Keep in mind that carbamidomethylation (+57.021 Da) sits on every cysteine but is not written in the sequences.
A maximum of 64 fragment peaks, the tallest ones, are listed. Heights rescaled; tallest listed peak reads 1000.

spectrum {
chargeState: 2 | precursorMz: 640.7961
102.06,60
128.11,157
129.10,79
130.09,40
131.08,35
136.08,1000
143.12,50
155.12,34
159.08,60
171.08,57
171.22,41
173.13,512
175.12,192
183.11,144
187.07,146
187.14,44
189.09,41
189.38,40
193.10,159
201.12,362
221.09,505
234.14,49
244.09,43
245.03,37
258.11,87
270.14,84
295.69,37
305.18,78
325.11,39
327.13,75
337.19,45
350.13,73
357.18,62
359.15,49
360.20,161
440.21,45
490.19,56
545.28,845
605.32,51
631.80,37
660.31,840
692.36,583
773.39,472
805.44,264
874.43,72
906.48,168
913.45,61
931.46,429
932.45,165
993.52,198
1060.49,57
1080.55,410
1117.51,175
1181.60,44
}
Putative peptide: YGEGTIDGQGQR
Chance of being right: 0.99
Mods: none
Theoretical neutral mass: 1279.5793 Da
Explained intensity: 57%
Bond coverage: 9 of 11
Precursor neutral mass: 1279.578 Da
Peptide ends: one end was not made by the enzyme
Explained peaks:
102.06: immonium E
131.08: int(GT-28)
136.08: immonium Y
159.08: int(GT)
175.12: y1
187.07: int(GE)
193.10: a2
221.09: b2
244.09: int(GEG)
350.13: b3
360.20: y3
490.19: b5-18
545.28: y5
631.80: precursor-18^2
660.31: y6
773.39: y7
874.43: y8
913.45: y9-18
931.46: y9
1060.49: y10
1117.51: y11

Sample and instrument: This one is from Verticillium dahliae JR2. The proteins underwent trypsin digestion. The instrument in this experiment was Q Exactive HF. Processing: isotope clusters collapsed and converted to charge 1; other peaks left as measured.